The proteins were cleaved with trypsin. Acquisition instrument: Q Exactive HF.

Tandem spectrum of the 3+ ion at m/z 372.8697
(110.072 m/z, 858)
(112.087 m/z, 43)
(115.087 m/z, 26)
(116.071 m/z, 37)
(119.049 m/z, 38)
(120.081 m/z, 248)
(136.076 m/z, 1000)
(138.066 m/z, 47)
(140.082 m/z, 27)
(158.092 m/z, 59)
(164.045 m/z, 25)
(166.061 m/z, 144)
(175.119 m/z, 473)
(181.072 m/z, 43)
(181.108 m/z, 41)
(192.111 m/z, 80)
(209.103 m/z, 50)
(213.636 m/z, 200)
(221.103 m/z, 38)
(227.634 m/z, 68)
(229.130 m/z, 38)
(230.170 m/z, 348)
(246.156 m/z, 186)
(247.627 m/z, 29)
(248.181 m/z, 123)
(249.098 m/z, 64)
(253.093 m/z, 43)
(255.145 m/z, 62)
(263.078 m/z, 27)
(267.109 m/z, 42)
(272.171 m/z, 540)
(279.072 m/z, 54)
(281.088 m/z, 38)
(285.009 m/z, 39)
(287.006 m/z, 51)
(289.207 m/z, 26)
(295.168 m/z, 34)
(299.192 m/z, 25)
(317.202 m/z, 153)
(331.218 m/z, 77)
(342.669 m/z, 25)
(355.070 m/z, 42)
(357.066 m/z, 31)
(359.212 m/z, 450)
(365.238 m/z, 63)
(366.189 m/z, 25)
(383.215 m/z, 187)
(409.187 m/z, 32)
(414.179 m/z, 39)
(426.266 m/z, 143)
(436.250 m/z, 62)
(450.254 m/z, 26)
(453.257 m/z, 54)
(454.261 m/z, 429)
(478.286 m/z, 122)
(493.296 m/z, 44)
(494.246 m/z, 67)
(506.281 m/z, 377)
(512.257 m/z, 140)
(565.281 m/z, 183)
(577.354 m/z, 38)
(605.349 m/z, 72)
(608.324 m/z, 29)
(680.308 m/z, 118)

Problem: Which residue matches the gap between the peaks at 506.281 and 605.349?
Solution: Observed 99.068, residue mass 99.068, matched to valine (V).

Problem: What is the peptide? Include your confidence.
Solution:
1. [TMT6plex]-EFVEHAR, 0.99

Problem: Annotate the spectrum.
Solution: imm(H) at 110.072, imm(R-NH3) at 112.087, imm(F) at 120.081, y(1)-NH3 at 158.092, y(1) at 175.119, internal HA-CO at 181.108, y(3)++ at 192.111, internal HA at 209.103, y(2)-NH3 at 229.130, tag ion at 230.170, y(2) at 246.156, y(4)-H2O++ at 247.627, internal EH-H2O at 249.098, internal EH at 267.109, a(1) at 331.218, b(1) at 359.212, y(3)-NH3 at 366.189, y(3) at 383.215, a(2) at 478.286, y(4)-H2O at 494.246, b(2) at 506.281, y(4) at 512.257, a(3) at 577.354, b(3) at 605.349

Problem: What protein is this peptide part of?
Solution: Large ribosomal subunit protein mL45 (MRPL45, A0A9L0R3L4), residues 78 to 84 (other genes whose proteins hold it: 1).

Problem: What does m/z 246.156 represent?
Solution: That's y(2) at m/z 246.156, in other words the last 2 residues (AR), charge 1+.